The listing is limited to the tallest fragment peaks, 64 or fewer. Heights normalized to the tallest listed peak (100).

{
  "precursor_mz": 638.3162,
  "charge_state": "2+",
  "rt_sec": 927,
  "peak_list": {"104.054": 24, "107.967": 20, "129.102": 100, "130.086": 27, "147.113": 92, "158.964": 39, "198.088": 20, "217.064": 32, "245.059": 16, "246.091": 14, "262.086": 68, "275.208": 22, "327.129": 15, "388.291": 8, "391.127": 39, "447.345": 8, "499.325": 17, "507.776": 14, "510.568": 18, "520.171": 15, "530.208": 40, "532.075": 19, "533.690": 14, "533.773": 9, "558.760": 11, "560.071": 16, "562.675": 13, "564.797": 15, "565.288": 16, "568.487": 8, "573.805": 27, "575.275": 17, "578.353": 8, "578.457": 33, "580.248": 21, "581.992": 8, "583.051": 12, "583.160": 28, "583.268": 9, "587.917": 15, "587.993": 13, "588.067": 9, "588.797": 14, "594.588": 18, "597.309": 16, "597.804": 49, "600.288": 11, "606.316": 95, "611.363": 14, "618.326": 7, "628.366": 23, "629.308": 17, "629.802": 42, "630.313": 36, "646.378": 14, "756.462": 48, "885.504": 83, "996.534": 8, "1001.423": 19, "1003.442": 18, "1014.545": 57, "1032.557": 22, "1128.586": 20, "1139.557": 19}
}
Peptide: M(ox)NEEKEE(-h2o)LKK - 0.75; alternatively M(ox)NEEKE(-h2o)ELKK - 0.10
The site of the modification is ambiguous.
Precursor neutral mass: 1274.618 Da
Assigned peaks under the best match: 147.113 [y1 +K] | 275.208 [y2 +K] | 388.291 [y3 +L] | 499.325 [y4 +E(-h2o)] | 628.366 [y5 +E] | 756.462 [y6 +K] | 885.504 [y7 +E] | 1014.545 [y8 +E] | 507.776 [y8(2+)] | 1128.586 [y9 +N] | 564.797 [y9(2+)] | 262.086 [b2 +M(ox)N] | 391.127 [b3 +E] | 520.171 [b4 +E] | 1001.423 [b8] | 129.102 [y1-H2O] | 130.086 [y1-NH3] | 996.534 [y8-H2O] | 198.088 [b2-CH4SO] | 245.059 [b2-NH3] | 327.129 [b3-CH4SO] | 606.316 [p-CH4SO(2+)] | 629.308 [p-H2O(2+)] | 629.802 [p-NH3(2+)] | 104.054 [imm M]

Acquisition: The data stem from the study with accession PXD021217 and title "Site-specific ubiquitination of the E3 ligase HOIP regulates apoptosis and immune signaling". Sample species: Homo sapiens. Recorded for this sample: strain: HEK293T; material: cells; extract: GST-linear TUBE pulldown, in-gel tryptic digest. Enzyme: trypsin. Tandem mass spectra were obtained on Q Exactive by means of HCD fragmentation.